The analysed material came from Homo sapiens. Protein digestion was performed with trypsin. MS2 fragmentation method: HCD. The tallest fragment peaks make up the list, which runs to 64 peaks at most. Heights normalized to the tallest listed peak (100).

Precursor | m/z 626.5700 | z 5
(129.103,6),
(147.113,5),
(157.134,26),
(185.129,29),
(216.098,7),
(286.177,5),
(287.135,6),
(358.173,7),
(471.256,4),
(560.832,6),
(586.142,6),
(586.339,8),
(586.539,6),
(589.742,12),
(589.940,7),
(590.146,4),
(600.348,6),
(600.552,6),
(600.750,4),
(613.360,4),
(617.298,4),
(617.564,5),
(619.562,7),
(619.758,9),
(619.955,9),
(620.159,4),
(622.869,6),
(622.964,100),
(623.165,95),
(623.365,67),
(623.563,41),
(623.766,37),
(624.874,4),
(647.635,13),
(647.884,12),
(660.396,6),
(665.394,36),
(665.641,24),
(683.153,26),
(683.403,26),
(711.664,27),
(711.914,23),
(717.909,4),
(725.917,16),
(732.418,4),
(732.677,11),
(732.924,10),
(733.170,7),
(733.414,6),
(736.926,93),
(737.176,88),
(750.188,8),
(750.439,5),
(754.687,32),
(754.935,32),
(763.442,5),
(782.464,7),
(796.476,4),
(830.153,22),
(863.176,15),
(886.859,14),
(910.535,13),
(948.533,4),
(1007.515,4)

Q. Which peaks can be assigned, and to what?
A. {"147.11": "y1 +K", "613.36": "y6", "560.83": "y12 2+", "624.87": "y13 2+ +K", "660.40": "y14 2+ +A", "725.92": "y15 2+ +M", "782.46": "y16 2+ +I", "763.44": "y22 3+", "796.48": "y23 3+ +V", "830.15": "y24 3+ +T", "863.18": "y25 3+ +V", "886.86": "y26 3+ +A", "910.54": "y27 3+ +A", "948.53": "y28 3+ +N", "589.74": "y29 5+ +T", "185.13": "b2 +LA", "286.18": "b3 +T", "471.26": "b5 +NA", "129.10": "y1-H2O", "717.91": "b14-H2O 2+", "157.13": "a2", "622.96": "p-H2O 5+", "623.17": "p-NH3 5+", "287.14": "internal ATN", "358.17": "internal ATNA", "589.94": "y29 5+ M+1", "590.15": "y29 5+ M+2", "623.37": "p-NH3 5+ M+1", "623.56": "p-NH3 5+ M+2", "623.77": "p-NH3 5+ M+3"}

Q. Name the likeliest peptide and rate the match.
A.
- LATNAAVTVLRVDQIIMAKPAGGPKPPSGKK | 0.99